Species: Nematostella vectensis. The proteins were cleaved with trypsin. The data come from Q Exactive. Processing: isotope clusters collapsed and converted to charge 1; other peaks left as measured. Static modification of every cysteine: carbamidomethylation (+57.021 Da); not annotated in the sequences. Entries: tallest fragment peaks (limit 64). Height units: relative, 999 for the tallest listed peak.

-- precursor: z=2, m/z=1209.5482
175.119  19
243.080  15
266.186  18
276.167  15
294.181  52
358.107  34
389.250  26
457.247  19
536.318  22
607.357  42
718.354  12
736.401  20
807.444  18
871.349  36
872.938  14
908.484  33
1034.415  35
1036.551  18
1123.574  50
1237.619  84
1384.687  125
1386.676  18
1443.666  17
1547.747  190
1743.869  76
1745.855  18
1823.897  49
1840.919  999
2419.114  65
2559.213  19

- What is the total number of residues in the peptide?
  A total of 21 residues.

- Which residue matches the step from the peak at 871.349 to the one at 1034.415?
  Gap: 163.066 | Match: tyrosine (Y) | Residue mass: 163.063

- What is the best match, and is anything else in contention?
  EMDSDPPVYFNSQTAEAFLTR [very high, 99%]

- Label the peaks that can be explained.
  {"175.119": "y1", "276.167": "y2", "389.250": "y3", "536.318": "y4", "607.357": "y5", "736.401": "y6", "908.484": "y8", "1036.551": "y9", "1123.574": "y10", "1237.619": "y11", "1384.687": "y12", "1547.747": "y13", "1743.869": "y15", "1840.919": "y16", "871.349": "b8", "1034.415": "b9", "1823.897": "y16-NH3", "243.080": "b2-H2O", "358.107": "b3-H2O", "294.181": "int(PPV)", "457.247": "int(PPVY)", "718.354": "int(PPVYFN)"}

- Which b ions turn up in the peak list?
  b8 and b9.

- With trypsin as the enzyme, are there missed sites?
  There are none.

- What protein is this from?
  Acetylserotonin O-methyltransferase (NEMVEDRAFT_v1g191334, A7SMH0), residues 79 to 99; it is shared, with other genes numbering 1.

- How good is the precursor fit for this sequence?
  The deviation from the calculated m/z of 1209.5495 is -1.1 ppm.